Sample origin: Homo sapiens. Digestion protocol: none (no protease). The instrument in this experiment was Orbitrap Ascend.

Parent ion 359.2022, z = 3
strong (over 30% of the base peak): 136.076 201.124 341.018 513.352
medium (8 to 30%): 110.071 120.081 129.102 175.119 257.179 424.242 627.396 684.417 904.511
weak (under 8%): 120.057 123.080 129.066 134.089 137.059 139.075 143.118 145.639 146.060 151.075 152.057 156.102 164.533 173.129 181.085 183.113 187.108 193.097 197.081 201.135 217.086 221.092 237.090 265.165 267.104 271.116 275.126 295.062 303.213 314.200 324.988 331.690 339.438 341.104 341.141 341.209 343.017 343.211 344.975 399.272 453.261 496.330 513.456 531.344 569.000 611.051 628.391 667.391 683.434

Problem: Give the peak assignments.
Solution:
136.076	imm. Y
175.119	y1
201.124	a2
257.179	y4(2+)
303.213	y2
314.200	y5(2+)
399.272	y3-NH3
424.242	y7(2+)
496.330	y4-NH3
513.352	y4
627.396	y5
667.391	y6-NH3
684.417	y6

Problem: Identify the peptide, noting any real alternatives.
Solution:
* DIYGNPIKR: 99%